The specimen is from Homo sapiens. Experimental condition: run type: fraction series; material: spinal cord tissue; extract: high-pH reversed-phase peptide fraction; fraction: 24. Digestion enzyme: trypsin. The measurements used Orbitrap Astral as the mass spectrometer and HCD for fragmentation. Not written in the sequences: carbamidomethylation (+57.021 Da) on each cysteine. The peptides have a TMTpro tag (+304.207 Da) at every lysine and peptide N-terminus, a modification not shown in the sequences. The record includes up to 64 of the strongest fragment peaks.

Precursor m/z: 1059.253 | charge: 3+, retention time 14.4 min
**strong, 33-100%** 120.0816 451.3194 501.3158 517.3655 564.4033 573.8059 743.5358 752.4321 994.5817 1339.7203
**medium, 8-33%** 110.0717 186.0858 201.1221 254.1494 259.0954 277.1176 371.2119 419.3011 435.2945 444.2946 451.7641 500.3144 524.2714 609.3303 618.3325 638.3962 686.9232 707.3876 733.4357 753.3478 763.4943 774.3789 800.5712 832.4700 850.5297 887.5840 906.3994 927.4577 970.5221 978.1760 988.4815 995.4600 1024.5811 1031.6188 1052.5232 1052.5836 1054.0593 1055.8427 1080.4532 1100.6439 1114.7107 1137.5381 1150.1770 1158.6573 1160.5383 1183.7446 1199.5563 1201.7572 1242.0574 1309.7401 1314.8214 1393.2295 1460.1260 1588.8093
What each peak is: [(451.32, "y1 +K"), (564.40, "y2 +I"), (763.49, "y4 +QA"), (850.53, "y5 +S"), (994.58, "y7 +SG"), (517.37, "b2 +VL"), (743.54, "b4 +IL"), (887.58, "b6 +GS"), (1114.71, "b9 +GGL"), (1201.76, "b10 +S"), (1314.82, "b11 +I"), (1183.74, "b10-H2O"), (120.08, "imm F")]
Call: VLILGSGGLSIGQAGEFDYSGSQAIK (0.90)
Molecular formula: C130[13C]14H233N31[15N]4O44
Monoisotopic mass: 3174.7422 Da
Matched intensity: 32%
Neutral mass: 3174.737 Da